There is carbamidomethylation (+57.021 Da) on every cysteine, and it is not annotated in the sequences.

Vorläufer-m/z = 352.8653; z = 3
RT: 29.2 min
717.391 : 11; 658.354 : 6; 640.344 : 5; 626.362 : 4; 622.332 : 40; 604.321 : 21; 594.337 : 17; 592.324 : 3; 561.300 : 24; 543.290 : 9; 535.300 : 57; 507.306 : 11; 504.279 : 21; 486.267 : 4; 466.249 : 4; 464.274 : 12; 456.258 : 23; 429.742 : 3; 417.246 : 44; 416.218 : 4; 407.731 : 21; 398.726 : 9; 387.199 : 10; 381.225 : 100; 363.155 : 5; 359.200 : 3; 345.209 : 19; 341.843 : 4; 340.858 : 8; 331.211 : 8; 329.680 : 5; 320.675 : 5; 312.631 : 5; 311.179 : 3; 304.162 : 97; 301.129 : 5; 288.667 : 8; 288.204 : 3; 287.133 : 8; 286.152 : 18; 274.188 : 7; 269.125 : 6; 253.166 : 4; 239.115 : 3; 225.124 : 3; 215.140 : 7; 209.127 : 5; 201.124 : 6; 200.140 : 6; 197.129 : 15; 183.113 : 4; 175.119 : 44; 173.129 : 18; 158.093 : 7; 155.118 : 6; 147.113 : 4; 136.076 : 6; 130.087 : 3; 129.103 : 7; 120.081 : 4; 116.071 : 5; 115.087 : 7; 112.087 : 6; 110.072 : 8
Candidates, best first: {"ELRPGSLER": "99%"}
Modified residues: none
Calculated mass: 1055.5724 Da
Precursor error: +1.6 ppm
Matched intensity: 68%
Bonds covered: 8 of 8
Protein: Coagulation factor VII (F7, P08709)
Position in protein: 67-75
Precursor neutral mass: 1055.574 Da
Order taken from the database: none
Peak labels:
- 175.119: y1+
- 304.162: y2+
- 417.246: y3+
- 209.127: y3++
- 504.279: y4+
- 561.300: y5+
- 658.354: y6+
- 329.680: y6++
- 407.731: y7++
- 464.274: y8++
- 640.344: b6+
- 320.675: b6++
- 158.093: y1-NH3+
- 286.152: y2-H2O+
- 287.133: y2-NH3+
- 486.267: y4-H2O+
- 543.290: y5-H2O+
- 398.726: y7-H2O++
- 225.124: b2-H2O+
- 381.225: b3-H2O+
- 535.300: b5-H2O+
- 622.332: b6-H2O+
- 215.140: a2+
- 173.129: internal SL-CO
- 183.113: internal SL-H2O
- 201.124: internal SL
- 112.087: imm R-NH3

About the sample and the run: The biological source of the sample is Homo sapiens. Tandem mass spectra were obtained by HCD.